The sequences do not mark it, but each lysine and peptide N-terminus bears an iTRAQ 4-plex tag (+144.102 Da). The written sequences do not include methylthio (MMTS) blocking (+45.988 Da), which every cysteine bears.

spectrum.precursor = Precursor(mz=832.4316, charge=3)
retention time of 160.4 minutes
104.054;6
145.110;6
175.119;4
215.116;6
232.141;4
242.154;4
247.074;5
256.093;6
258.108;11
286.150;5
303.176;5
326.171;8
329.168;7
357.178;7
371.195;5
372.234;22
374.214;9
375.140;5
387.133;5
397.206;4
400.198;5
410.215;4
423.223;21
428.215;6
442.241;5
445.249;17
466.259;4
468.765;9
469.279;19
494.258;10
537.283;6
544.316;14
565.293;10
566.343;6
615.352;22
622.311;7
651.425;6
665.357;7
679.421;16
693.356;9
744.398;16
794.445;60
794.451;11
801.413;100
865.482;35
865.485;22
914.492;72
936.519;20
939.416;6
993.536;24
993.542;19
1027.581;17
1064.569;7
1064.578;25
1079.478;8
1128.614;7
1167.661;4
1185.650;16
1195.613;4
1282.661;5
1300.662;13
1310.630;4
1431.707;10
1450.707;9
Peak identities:
mz,ion
104.054,M immonium
145.110,intact tag
175.119,y1
215.116,y2-17
232.141,y2
247.074,int. MD
258.108,int. DAA
286.150,y3-17
303.176,y3
326.171,int. PLD
372.234,b2
374.214,y4
397.206,int. PLDA
423.223,int. PPLD
428.215,y5-17
445.249,y5
469.279,b3
494.258,int. PPLDA
544.316,y6
565.293,int. PPLDAA
566.343,b4
615.352,y7
651.425,a5
679.421,b5
744.398,y8
794.451,b6
801.413,y9
865.485,b7
914.492,y10
936.519,b8
993.542,b9
1027.581,y11
1064.578,b10
1128.614,y12
1167.661,y13-18
1185.650,y13
1195.613,b11
1282.661,y14-18
1300.662,y14
1310.630,b12
1431.707,y15
1450.707,b14-18
Possible sequences:
#1 INPPLDAAGAMDGTLLGEAVAAAGR | 99%
PTMs: only the fixed ones | Molecular formula: C104[13C]3H179N30[15N]O35S | Intensity explained: 73% | Cleavages seen: 23 of 24 | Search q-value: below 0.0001 | Species: Acidithiobacillus ferrooxidans | Neutral mass: 2494.273 Da

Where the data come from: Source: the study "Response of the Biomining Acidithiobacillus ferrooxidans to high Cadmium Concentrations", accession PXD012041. Sample from Acidithiobacillus ferrooxidans ATCC 53993. Conditions of this sample: strain: ATCC 53993; material: cells; itraq mix: control (114), adapted to 100 mM CdSO4 (115), 60 min shock in 75 mM CdSO4 (116). Enzyme used for proteolysis: trypsin. For these measurements the instrument was TripleTOF 5600.